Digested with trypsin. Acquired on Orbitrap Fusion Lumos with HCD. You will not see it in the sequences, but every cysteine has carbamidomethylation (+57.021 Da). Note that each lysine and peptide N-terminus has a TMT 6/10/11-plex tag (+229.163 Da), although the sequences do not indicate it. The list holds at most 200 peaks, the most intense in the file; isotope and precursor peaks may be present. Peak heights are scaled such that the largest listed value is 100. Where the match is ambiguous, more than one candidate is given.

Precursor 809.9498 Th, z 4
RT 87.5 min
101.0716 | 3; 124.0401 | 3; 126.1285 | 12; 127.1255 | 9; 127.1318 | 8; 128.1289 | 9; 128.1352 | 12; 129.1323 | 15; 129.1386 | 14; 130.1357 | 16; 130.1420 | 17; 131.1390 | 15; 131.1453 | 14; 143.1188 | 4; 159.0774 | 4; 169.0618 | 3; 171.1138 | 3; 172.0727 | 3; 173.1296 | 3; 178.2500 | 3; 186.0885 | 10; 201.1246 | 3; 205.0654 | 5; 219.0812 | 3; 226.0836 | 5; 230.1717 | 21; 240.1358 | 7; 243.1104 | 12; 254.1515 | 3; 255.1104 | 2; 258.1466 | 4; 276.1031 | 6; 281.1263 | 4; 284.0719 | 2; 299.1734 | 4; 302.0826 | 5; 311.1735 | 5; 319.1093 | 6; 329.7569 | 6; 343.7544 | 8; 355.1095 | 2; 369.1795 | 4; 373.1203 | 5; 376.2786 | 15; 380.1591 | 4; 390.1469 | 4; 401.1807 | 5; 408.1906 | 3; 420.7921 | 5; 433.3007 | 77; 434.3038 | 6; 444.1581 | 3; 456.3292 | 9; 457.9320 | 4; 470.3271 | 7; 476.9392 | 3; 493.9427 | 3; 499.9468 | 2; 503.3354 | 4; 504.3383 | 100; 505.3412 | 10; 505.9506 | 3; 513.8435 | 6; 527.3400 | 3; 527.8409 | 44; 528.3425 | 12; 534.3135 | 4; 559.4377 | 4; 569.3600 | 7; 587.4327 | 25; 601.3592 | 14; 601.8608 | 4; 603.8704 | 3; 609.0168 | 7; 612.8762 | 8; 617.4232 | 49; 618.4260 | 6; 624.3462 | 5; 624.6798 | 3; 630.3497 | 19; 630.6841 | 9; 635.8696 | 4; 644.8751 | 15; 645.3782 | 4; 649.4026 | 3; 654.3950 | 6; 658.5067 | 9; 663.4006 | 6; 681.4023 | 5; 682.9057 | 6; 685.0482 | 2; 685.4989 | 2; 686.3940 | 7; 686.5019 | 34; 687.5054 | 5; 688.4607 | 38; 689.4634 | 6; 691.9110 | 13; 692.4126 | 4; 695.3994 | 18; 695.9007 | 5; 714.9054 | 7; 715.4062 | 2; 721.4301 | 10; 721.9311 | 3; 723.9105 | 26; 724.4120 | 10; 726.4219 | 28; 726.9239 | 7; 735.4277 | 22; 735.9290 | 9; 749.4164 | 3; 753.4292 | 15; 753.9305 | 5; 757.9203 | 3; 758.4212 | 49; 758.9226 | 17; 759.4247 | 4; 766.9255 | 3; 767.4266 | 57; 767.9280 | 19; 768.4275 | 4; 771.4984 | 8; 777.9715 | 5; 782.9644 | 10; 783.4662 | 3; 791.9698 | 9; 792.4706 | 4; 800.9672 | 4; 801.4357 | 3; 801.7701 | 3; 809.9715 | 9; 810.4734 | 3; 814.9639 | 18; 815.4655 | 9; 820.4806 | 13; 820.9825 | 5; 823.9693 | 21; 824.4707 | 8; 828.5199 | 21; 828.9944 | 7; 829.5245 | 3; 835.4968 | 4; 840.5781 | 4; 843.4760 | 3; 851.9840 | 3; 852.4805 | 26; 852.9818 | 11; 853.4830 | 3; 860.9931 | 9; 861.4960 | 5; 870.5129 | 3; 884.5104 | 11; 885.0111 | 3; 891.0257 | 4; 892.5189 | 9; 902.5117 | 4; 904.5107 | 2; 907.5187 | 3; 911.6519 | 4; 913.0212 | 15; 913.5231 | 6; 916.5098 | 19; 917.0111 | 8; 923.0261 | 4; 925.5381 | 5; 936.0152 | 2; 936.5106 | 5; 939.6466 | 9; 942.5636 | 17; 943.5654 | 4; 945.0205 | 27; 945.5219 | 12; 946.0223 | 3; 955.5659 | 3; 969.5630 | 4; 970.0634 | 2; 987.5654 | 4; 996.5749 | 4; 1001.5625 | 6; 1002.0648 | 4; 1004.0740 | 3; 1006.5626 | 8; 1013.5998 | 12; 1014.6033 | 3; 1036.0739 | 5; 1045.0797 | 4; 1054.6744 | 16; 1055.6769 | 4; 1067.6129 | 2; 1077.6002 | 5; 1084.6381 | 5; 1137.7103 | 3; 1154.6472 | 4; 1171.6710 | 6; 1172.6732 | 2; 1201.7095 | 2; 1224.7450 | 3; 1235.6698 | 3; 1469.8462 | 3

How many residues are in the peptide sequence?
27 amino acid residues.

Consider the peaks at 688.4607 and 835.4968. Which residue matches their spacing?
The difference is 147.0361, which corresponds to methionine (M) with oxidation, residue mass 147.0354.

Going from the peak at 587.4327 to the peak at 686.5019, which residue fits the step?
The separation is 99.0692, consistent with valine (V) at residue mass 99.0684.

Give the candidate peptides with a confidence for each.
KVPGVDM[Oxidation]STGSLGQGLSAANGM[Oxidation]ALAGK, probability 99%

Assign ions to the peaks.
101.07 → immonium Q
126.13 → reporter
127.13 → reporter
127.13 → reporter
128.13 → reporter
128.14 → reporter
129.13 → reporter
129.14 → reporter
130.14 → reporter
130.14 → reporter
131.14 → reporter
131.15 → reporter
143.12 → int LG-CO
159.08 → int TG
171.11 → int LG
172.07 → int NG
173.13 → int SL-CO
186.09 → int GQ
201.12 → int SL
205.07 → int GM[Oxidation]
219.08 → int M[Oxidation]A
230.17 → whole tag
240.14 → int GSL-H2O
243.11 → int GQG
254.15 → int VPG
258.15 → int GSL
276.10 → int GM[Oxidation]A
299.17 → int LGQ
319.11 → int NGM[Oxidation]
343.75 → b2++
369.18 → int PGVD
376.28 → y1
390.15 → int ANGM[Oxidation]
420.79 → b4++
433.30 → y2
434.30 → y2 M+1
470.33 → b5++
504.34 → y3
505.34 → y3 M+1
527.84 → b6++
528.34 → b6++ M+1
559.44 → a1
587.43 → b1
601.36 → b7++
601.86 → b7++ M+1
617.42 → y4
618.43 → y4 M+1
635.87 → b8-H2O++
644.88 → b8++
645.38 → b8++ M+1
658.51 → a2
686.39 → b9-H2O++
686.50 → b2
687.51 → b2 M+1
688.46 → y5
689.46 → y5 M+1
695.40 → b9++
695.90 → b9++ M+1
714.91 → b10-H2O++
715.41 → b10-H2O++ M+1
723.91 → b10++
724.41 → b10++ M+1
758.42 → b11-H2O++
758.92 → b11-H2O++ M+1
759.42 → b11-H2O++ M+2
767.43 → b11++
767.93 → b11++ M+1
768.43 → b11++ M+2
771.50 → y6-CH4SO
814.96 → b12-H2O++
815.47 → b12-H2O++ M+1
823.97 → b12++
824.47 → b12++ M+1
828.52 → y7-CH4SO
829.52 → y7-CH4SO M+1
835.50 → y6
840.58 → b4
843.48 → b13-H2O++
852.48 → b13++
852.98 → b13++ M+1
853.48 → b13++ M+2
892.52 → y7
911.65 → a5
916.51 → b14++
917.01 → b14++ M+1
936.02 → b15-H2O++
936.51 → b15-NH3++
939.65 → b5
942.56 → y8-CH4SO
943.57 → y8-CH4SO M+1
945.02 → b15++
945.52 → b15++ M+1
946.02 → b15++ M+2
1001.56 → b16++
1002.06 → b16++ M+1
1006.56 → y8
1013.60 → y9-CH4SO
1014.60 → y9-CH4SO M+1
1036.07 → b17-H2O++
1045.08 → b17++
1054.67 → b6
1055.68 → b6 M+1
1077.60 → y9
1084.64 → y10-CH4SO
1137.71 → b7-CH4SO
1171.67 → y11-CH4SO
1172.67 → y11-CH4SO M+1
1201.71 → b7
1224.75 → b8-CH4SO
1235.67 → y11
1469.85 → y14-CH4SO

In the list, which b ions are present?
b1, b2, b4, b5, b6, b7, b8, b9, b10, b11, b12, b13, b14, b15, b16 and b17.